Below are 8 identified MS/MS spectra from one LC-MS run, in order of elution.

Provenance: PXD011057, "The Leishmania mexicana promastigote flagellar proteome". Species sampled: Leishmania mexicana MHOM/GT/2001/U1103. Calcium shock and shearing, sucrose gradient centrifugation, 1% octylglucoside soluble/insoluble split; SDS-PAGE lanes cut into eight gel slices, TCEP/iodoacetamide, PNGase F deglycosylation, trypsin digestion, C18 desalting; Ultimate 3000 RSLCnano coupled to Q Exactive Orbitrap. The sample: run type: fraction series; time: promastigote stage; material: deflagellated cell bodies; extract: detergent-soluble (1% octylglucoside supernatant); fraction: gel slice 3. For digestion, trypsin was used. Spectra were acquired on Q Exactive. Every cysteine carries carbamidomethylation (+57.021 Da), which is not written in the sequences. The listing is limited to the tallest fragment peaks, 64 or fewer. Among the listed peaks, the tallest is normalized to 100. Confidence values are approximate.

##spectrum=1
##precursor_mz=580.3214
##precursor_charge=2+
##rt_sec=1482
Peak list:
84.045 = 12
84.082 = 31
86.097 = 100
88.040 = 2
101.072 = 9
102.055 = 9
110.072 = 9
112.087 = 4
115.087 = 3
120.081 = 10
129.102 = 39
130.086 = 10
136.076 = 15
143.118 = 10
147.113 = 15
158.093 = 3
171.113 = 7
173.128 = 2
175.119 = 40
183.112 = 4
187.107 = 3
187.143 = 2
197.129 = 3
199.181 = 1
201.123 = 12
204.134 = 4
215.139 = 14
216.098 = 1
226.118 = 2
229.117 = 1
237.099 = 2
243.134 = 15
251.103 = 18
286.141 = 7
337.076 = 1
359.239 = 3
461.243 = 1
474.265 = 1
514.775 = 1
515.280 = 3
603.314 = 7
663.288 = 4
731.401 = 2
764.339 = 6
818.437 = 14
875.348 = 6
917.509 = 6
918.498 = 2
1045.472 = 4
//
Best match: LEVSKEDALR (99%)
Chemical formula: C49H86N14O18; Protein's organism: Leishmania mexicana
Ion assignments:
86.097  immonium L/I
175.119  y1
84.082  immonium K-NH3
243.134  b2
215.139  a2
818.437  y7
201.123  int(EV-CO)
84.045  immonium E-H2O
102.055  immonium E
603.314  y5
917.509  y8
112.087  immonium R-NH3
359.239  y3
158.093  y1-NH3
187.107  int(VS)
88.040  immonium D
731.401  y6
474.265  y4
514.775  y9-H2O(2+)
229.117  int(EV)

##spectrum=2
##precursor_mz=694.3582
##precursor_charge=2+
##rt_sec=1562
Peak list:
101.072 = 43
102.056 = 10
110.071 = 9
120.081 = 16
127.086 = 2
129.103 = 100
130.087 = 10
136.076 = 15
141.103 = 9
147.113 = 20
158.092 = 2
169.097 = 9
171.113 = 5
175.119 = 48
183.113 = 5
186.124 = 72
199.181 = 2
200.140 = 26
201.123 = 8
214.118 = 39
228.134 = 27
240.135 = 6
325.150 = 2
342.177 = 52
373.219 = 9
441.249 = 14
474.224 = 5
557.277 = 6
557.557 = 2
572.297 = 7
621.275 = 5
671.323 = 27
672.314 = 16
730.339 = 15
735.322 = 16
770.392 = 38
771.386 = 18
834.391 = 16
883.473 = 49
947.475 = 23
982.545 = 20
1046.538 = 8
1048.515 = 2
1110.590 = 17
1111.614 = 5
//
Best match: NVQVLVNNAGGM[Oxidation]R (99%)
Chemical formula: C56H98N20O19S; Protein's organism: Leishmania mexicana
Ion assignments:
186.124  a2
342.177  b3
883.473  y9-CH4SO
175.119  y1
101.072  immonium Q
214.118  b2
770.392  y8-CH4SO
671.323  y7-CH4SO
947.475  y9
982.545  y10-CH4SO
735.322  y7
834.391  y8
441.249  b4
1046.538  y10
557.277  y6-CH4SO
621.275  y6
158.092  y1-NH3
325.150  b3-NH3

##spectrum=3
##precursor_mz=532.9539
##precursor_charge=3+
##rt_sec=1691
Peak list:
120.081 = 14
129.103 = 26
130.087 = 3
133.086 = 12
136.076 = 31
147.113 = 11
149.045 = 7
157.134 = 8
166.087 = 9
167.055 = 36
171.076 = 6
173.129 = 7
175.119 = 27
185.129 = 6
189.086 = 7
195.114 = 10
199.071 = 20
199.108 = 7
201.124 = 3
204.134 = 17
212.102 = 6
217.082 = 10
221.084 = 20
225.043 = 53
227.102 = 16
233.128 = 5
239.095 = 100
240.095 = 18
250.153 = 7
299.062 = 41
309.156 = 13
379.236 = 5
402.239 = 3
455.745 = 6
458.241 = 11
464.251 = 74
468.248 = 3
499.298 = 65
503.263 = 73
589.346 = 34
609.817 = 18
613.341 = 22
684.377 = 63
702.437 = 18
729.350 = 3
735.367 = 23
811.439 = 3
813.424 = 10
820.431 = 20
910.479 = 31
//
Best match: IAPPPPNPEANPLNR (99%)
Chemical formula: C71H113N21O21; Protein's organism: Leishmania mexicana
Ion assignments:
503.263  int(PPPPN)
499.298  y4
684.377  y6
910.479  y8
175.119  y1
613.341  y5
609.817  y11(2+)
309.156  int(PPN)
813.424  y7
157.134  a2
250.153  y4(2+)
185.129  b2
455.745  y8(2+)
379.236  b4
402.239  y3

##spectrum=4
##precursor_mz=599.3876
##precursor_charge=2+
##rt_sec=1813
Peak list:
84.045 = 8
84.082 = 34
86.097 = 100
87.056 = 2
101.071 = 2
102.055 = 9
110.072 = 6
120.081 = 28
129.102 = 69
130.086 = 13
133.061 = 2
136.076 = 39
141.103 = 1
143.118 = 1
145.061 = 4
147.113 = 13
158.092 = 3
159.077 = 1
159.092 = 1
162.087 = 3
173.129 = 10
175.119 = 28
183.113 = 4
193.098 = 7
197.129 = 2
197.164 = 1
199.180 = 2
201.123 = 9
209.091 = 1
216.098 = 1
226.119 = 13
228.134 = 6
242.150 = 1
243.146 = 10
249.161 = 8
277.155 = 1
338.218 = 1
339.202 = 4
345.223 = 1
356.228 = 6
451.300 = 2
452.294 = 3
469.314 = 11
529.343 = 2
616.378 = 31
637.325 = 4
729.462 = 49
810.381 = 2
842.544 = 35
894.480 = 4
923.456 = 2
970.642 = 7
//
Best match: INKLISAGIIR (99%)
Chemical formula: C54H100N16O14; Protein's organism: Leishmania mexicana
Ion assignments:
86.097  immonium L/I
729.462  y7
842.544  y8
84.082  immonium K-NH3
616.378  y6
175.119  y1
469.314  b4
243.146  int(NK)
173.129  int(IS-CO)
201.123  int(IS)
970.642  y9
356.228  b3
228.134  b2
183.113  int(IS-H2O)
339.202  b3-NH3
158.092  y1-NH3
87.056  immonium N
529.343  y5
451.300  b4-H2O
159.077  int(SA)
338.218  b3-H2O
216.098  int(SAG)
242.150  int(AGI)

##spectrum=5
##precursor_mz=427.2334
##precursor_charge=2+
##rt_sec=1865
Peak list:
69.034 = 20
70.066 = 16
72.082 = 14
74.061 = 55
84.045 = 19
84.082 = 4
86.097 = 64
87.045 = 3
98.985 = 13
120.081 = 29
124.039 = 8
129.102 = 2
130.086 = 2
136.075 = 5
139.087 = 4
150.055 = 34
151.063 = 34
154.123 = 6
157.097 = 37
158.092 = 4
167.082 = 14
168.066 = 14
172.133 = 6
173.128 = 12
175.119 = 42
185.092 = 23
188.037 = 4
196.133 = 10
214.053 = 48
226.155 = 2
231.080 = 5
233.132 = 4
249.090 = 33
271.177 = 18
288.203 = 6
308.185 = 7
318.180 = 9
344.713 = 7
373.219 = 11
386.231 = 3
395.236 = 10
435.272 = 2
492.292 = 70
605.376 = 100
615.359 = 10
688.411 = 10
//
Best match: TM[Oxidation]LGFLR (99%)
Chemical formula: C38H64N10O10S; Protein's organism: Leishmania mexicana
Ion assignments:
605.376  y5
492.292  y4
86.097  immonium L/I
74.061  a1
175.119  y1
249.090  b2
120.081  immonium F
185.092  b2-CH4SO
271.177  y2-NH3
395.236  precursor-CH4SO(2+)
688.411  y6-CH4SO
318.180  int(LGF)
288.203  y2
231.080  b2-H2O
158.092  y1-NH3
435.272  y3

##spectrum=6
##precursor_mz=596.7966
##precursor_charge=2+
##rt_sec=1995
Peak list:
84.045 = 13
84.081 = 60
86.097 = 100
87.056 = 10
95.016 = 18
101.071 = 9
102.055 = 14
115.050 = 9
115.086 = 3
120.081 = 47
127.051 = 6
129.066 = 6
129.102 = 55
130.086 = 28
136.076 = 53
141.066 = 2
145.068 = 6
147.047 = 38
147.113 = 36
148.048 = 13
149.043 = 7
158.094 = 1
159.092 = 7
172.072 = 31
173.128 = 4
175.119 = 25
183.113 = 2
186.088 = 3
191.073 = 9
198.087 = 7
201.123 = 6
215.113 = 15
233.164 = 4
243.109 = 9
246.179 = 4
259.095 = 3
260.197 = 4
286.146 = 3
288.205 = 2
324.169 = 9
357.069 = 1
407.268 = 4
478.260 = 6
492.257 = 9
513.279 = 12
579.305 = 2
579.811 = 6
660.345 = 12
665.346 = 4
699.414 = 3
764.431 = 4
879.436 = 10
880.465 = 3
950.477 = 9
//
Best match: GGGAADVEEFLK (99%)
Chemical formula: C52H81N13O19; Protein's organism: Leishmania mexicana
Ion assignments:
86.097  immonium L/I
84.081  immonium K-NH3
129.102  y1-H2O
120.081  immonium F
147.113  y1
172.072  b3
130.086  y1-NH3
215.113  a4
102.055  immonium E
84.045  immonium E-H2O
879.436  y7
87.056  a2
243.109  b4
950.477  y8
115.050  b2
665.346  y5
260.197  y2
407.268  y3
764.431  y6
186.088  int(GGA)

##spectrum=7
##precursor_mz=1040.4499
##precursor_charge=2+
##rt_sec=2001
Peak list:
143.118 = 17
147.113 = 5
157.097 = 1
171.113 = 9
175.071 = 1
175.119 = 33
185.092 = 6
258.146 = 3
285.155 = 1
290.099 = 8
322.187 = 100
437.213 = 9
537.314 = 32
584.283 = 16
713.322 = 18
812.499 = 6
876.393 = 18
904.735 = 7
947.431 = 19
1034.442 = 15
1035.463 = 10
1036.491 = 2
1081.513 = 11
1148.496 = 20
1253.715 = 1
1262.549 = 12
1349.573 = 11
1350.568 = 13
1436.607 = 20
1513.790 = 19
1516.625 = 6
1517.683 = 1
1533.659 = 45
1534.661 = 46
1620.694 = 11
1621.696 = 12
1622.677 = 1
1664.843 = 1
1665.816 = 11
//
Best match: GISSDSPSSNNSAYEFDFR (99%)
Chemical formula: C88H126N24O35; Protein's organism: Leishmania mexicana
Ion assignments:
322.187  y2
1534.661  y13 iso1
1533.659  y13
175.119  y1
1148.496  y9
1436.607  y12
947.431  y7
713.322  y5
876.393  y6
143.118  a2
584.283  y4
1350.568  y11 iso1
1621.696  y14 iso1
1262.549  y10
1349.573  y11
1620.694  y14
437.213  y3
171.113  b2
290.099  int(SSD)
1516.625  y13-NH3
185.092  int(SP)
258.146  b3
157.097  int(SP-CO)
175.071  int(SS)

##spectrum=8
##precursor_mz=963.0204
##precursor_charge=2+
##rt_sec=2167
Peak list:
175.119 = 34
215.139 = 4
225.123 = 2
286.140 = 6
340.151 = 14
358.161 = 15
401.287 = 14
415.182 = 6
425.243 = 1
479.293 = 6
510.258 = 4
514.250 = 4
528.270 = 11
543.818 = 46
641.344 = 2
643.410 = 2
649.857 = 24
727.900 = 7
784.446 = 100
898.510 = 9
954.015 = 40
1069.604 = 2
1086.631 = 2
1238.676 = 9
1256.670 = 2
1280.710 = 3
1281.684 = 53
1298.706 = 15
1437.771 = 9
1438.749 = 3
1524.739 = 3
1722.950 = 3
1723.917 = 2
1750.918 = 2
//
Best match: ELDIGVPDETGRLEIIR (99%)
Chemical formula: C83H141N23O29; Protein's organism: Leishmania mexicana
Ion assignments:
784.446  y14(2+)
1281.684  y11-NH3
543.818  y9(2+)
954.015  precursor-H2O(2+)
175.119  y1
649.857  y11(2+)
1298.706  y11
358.161  b3
401.287  y3
340.151  b3-H2O
528.270  b5
898.510  y16(2+)
1437.771  y13-NH3
727.900  y13(2+)
479.293  y8(2+)
286.140  int(DIG)
215.139  a2
510.258  b5-H2O
1524.739  b14
1280.710  y11-H2O
1750.918  b16
225.123  b2-H2O
1069.604  y9-NH3
1086.631  y9
641.344  y11-NH3(2+)
643.410  y5